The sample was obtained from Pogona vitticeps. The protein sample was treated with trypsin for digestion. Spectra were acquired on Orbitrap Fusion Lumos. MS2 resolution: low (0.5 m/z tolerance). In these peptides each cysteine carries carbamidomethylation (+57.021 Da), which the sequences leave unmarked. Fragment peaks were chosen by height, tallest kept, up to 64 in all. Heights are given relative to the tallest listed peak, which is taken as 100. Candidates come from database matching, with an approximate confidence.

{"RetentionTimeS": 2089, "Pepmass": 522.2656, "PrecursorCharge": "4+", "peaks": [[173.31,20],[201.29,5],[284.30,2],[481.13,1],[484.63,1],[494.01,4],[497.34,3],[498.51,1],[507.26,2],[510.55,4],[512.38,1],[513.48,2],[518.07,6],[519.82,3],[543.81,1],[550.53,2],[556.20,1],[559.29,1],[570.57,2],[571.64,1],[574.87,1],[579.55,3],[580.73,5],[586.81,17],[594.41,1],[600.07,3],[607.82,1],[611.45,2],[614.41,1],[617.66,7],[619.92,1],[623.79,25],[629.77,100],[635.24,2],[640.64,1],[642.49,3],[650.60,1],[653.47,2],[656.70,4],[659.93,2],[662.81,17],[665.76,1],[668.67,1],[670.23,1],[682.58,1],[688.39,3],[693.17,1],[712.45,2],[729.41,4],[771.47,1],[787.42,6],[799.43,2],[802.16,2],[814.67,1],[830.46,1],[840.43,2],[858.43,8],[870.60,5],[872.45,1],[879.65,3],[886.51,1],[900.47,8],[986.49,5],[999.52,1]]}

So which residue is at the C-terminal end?
Lysine, written K.

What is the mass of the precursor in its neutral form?
The m/z less the proton mass (1.00728), all multiplied by 4, is 2085.033 Da.

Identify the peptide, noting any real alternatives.
TVETRDGEVIKESTQEHK, confident, 99%

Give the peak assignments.
a2 (173.31), b2 (201.29), y2 (284.30), y9(2+) (550.53), y10(2+) (600.07), y16-H2O(3+) or y16-NH3(3+) (623.79), y16(3+) (629.77), y5 (642.49), y17(3+) (662.81), y6-NH3 (712.45), y6 (729.41), y7-H2O (840.43), y7 (858.43), y8 (986.49)

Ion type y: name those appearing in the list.
y2, y5, y6, y7, y8, y9, y10, y16 and y17.

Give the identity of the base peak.
That's y16(3+) at m/z 629.77, in other words the last 16 residues (ETRDGEVIKESTQEHK), charge 3+.